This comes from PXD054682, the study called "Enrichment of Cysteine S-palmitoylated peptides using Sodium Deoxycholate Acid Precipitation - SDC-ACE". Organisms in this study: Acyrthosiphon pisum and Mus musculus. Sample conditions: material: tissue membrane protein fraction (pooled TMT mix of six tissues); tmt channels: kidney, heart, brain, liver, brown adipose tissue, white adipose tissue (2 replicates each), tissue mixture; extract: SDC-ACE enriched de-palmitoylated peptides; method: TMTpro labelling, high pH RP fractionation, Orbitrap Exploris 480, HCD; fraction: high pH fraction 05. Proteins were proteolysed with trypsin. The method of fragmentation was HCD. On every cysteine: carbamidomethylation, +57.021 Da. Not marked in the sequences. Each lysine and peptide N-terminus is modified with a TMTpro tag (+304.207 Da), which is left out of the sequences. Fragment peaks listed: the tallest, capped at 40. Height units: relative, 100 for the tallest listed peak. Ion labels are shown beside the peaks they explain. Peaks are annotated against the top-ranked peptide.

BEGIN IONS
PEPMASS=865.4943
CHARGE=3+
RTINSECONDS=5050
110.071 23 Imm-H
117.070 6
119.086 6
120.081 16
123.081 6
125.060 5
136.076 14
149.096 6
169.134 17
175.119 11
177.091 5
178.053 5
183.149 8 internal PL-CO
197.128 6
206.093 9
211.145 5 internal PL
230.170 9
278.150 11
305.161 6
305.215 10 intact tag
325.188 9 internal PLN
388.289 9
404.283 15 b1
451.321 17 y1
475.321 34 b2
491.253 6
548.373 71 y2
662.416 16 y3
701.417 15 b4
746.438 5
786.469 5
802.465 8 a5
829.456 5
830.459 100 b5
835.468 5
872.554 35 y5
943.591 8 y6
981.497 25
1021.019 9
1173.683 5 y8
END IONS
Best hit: VAPEEHPMLLTEAPLNPK
Probability: 0.90
Mods: only the fixed ones
Elemental formula: C105[13C]14H194N24[15N]4O33S
Calculated monoisotopic mass: 2593.4435 Da
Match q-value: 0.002
Source protein: Actin, cytoplasmic 1 (Actb, Q3UBP6)
Residues: 96-113